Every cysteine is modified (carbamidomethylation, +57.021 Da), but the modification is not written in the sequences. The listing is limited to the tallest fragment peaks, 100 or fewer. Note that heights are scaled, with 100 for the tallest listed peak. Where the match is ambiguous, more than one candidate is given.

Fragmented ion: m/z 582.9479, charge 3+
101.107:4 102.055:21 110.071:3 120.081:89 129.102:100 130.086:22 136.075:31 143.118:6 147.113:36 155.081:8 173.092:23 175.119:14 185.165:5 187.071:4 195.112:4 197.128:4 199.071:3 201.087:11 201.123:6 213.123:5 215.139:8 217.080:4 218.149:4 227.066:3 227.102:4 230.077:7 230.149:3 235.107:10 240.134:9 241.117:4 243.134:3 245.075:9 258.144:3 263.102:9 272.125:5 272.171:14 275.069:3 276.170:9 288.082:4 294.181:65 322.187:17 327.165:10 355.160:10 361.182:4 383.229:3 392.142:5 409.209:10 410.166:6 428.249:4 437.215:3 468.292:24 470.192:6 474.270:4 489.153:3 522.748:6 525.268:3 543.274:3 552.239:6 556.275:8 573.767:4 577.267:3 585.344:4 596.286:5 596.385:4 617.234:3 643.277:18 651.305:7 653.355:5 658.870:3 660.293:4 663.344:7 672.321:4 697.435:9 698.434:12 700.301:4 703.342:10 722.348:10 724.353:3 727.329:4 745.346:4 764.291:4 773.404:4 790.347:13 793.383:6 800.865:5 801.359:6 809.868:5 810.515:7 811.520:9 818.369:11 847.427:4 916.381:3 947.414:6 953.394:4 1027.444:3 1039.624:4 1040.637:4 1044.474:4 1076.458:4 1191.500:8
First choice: KEGLKDEEDFFDFK
ID confidence: very strong, 99%
Modifications: none
Formula: C80H115N17O27
Error: +4.0 ppm
Explained intensity: 49%
Backbone bonds with an ion: 12 of 13
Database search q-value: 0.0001
Species: Homo sapiens
Observed mass: 1745.822 Da
Peaks accounted for: 147.11: y1 | 294.18: y2 | 409.21: y3 | 556.28: y4 | 703.34: y5 | 818.37: y6 | 947.41: y7 | 1076.46: y8 | 1191.50: y9 | 660.29: y10²⁺ | 745.35: y12²⁺ | 809.87: y13²⁺ | 258.14: b2 | 428.25: b4 | 1044.47: b9 | 522.75: b9²⁺ | 596.29: b10²⁺ | 727.33: b12²⁺ | 800.87: b13²⁺ | 129.10: y1-H2O | 130.09: y1-NH3 | 276.17: y2-H2O | 240.13: b2-H2O | 241.12: b2-NH3 | 653.36: b6-H2O | 1027.44: b9-NH3 | 101.11: a1 | 230.15: a2 | 577.27: parent-NH3³⁺ | 102.06: imm E | 120.08: imm F
Probable co-eluting peptide: AEDNFEDIITKPPVR (3+, m/z 581.97): 175.12: y1 | 201.09: b2 | 468.29: y4 | 596.39: y5 | 697.44: y6 | 810.52: y7

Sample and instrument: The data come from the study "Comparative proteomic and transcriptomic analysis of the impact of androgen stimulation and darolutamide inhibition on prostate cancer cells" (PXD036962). This one is from Homo sapiens. Conditions of this sample: strain: VCaP; material: prostate cancer cell line. Enzymatic digestion was performed using trypsin. Setup: Q Exactive Plus, HCD.